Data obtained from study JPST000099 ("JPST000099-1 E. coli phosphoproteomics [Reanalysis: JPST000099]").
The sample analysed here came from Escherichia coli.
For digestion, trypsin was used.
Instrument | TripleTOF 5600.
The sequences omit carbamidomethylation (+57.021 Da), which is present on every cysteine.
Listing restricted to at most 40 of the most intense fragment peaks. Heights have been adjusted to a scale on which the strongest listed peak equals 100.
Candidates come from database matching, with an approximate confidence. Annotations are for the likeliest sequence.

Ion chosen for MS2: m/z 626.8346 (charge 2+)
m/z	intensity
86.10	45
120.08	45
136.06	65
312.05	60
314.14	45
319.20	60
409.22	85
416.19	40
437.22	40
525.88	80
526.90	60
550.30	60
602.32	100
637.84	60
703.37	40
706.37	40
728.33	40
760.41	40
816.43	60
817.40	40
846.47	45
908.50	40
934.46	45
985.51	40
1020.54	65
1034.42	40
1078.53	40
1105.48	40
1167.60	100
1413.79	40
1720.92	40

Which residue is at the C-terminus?
K, that is, lysine.

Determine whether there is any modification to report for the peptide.
Yes, it has dimethylation on the N-terminus and dimethylation on K12.

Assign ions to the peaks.
ion	m/z
y6	602.32
y11	1167.60
y10	1020.54
y3	319.20
b5	550.30
y8	816.43
imm. F	120.08
b9	934.46
b4	437.22
y7	703.37
b11	1078.53

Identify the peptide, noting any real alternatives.
(me2)-GFGFITPADGSK(me2)
Reliability: probable, 90%

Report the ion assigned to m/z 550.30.
m/z 550.30 is labelled b5, which refers to the first 5 residues (GFGFI), charge 1+.